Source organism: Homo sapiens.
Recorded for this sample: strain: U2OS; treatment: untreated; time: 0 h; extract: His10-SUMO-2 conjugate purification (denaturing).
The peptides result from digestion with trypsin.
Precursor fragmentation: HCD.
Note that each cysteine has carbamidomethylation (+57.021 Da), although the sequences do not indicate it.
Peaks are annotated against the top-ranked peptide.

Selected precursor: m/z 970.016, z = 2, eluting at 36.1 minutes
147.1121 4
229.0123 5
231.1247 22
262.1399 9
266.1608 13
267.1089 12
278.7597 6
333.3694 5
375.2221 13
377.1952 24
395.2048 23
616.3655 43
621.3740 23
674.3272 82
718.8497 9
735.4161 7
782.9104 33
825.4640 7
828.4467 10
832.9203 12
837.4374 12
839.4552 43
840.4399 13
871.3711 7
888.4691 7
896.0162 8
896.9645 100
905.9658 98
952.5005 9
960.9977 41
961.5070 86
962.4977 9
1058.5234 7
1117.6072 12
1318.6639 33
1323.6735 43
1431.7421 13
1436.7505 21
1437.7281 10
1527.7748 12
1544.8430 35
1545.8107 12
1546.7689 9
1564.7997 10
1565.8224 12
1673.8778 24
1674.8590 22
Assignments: 147.1121 -> y1 +K, 262.1399 -> y2 +D, 375.2221 -> y3 +L, 616.3655 -> y5 +LQ, 1318.6639 -> y11, 1431.7421 -> y12 +L, 1544.8430 -> y13 +L, 1673.8778 -> y14 +E, 837.4374 -> y14++, 905.9658 -> y15++ +H, 266.1608 -> b2 +KH, 395.2048 -> b3 +E, 621.3740 -> b5 +LL, 735.4161 -> b6 +N, 1323.6735 -> b11, 1436.7505 -> b12 +L, 1564.7997 -> b13 +Q, 782.9104 -> b13++, 839.4552 -> b14++ +L, 896.9645 -> b15++ +D, 828.4467 -> y14-H2O++, 377.1952 -> b3-H2O, 960.9977 -> p-H2O++, 961.5070 -> p-NH3++, 267.1089 -> internal-HE
Top hit: KHELLNSTREDLQLDK (prob. 0.99)
Modifications: none | Chemical formula: C82H139N25O29 | Backbone bonds with an ion: 11 of 15 | Protein: General transcription factor II-I (GTF2I, P78347) | Measured neutral mass: 1938.017 Da | Stretches of unproven order: S7-D11